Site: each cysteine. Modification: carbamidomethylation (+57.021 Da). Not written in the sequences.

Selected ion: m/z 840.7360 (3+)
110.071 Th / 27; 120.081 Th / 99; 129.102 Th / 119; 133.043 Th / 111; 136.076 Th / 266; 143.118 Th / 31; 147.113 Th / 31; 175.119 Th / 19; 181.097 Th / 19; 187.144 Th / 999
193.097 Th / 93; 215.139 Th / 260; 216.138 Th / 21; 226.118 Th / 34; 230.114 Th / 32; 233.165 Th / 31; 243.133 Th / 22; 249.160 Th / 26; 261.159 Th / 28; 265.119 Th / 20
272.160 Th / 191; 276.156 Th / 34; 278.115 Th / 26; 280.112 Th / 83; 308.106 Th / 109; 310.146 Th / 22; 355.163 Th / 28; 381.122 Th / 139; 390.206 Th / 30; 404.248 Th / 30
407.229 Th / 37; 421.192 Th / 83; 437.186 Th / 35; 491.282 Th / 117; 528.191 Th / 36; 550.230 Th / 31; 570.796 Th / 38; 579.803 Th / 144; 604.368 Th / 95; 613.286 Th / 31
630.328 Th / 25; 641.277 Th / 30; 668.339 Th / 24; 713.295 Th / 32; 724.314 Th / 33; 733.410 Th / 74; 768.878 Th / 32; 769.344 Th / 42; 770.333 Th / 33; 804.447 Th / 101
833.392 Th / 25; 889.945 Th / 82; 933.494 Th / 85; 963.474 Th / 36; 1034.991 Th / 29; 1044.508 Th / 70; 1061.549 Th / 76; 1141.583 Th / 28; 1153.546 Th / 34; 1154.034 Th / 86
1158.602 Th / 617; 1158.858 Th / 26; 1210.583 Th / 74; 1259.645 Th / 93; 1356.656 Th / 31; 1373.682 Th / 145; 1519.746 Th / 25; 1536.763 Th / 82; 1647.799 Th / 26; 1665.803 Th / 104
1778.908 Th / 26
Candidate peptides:
1. TLGYCFIEYNTPQEAELSKEK (prob. 0.99)
Elemental formula: C112H170N26O38S | Precursor error: -1.1 ppm | Source protein: Eukaryotic translation initiation factor 3 subunit B (LOC101267059, A0A3Q7EK17) | Location: 108-128 | Organism: Solanum lycopersicum | Observed mass: 2519.186 Da | Residues whose order the peaks leave open: T1-L2, Y4-C5
Peak annotations:
imm(F): 120.081
y_1-H2O: 129.102
imm(C(cam)): 133.043
imm(Y): 136.076
y_1: 147.113
a_2: 187.144
b_2: 215.139
internal PQ: 226.118
internal FI-CO: 233.165
internal IE: 243.133
internal FI: 261.159
b_3: 272.160
y_2: 276.156
internal YN: 278.115
internal CF-CO: 280.112
internal CF: 308.106
internal PQE: 355.163
internal GYC: 381.122
internal FIE: 390.206
y_3: 404.248
internal CFI: 421.192
y_4: 491.282
internal GYCF: 528.191
internal CFIE: 550.230
y_10-H2O++: 570.796
y_10++: 579.803
y_5: 604.368
y_11++: 630.328
b_6-H2O: 724.314
y_6: 733.410
y_13++: 768.878
y_7: 804.447
y_14++: 833.392
y_15++: 889.945
y_8: 933.494
y_16++: 963.474
y_17-NH3++: 1034.991
y_9-NH3: 1044.508
y_9: 1061.549
y_10-NH3: 1141.583
y_19++: 1153.546
y_10: 1158.602
y_11: 1259.645
y_12-NH3: 1356.656
y_12: 1373.682
y_13-NH3: 1519.746
y_13: 1536.763
y_14-H2O: 1647.799
y_14: 1665.803
y_15: 1778.908

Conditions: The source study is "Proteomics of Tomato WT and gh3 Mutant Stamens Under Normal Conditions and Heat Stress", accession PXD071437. organism=Solanum lycopersicum. Sample conditions: strain: Micro-Tom; material: stamens from 10 mm floral buds. The peptides come from proteins digested with trypsin. Mass spectrometer used: Q Exactive.